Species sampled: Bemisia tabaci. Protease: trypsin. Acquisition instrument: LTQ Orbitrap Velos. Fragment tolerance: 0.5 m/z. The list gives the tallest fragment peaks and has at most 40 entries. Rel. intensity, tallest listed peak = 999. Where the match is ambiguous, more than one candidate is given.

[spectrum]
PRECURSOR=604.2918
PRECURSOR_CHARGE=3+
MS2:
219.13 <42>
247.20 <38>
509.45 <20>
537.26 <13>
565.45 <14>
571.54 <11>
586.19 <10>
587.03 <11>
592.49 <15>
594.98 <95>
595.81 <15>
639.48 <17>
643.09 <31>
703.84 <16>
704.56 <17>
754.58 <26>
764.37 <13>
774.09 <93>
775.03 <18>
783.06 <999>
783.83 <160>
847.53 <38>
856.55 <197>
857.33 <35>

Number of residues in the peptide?
15 amino acid residues.

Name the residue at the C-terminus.
K, that is, lysine.

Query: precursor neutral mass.
(m/z − 1.00728) × 3 = 1809.854 Da.

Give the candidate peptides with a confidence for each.
VFGTEITWLDYHSDK
Posterior probability: 0.99

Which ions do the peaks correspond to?
- a2, 219.13
- b2, 247.20
- y12 2+, 754.58
- y13-H2O 2+, 774.09
- y13 2+, 783.06
- y14-H2O 2+, 847.53
- y14 2+, 856.55

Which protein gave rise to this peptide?
Apolipophorins (BEMITA_LOCUS5570, A0A9P0F084), residues 751 to 765 (other genes whose proteins hold it: 1).

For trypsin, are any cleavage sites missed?
Missed cleavages: none.

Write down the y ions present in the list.
y12, y13 and y14.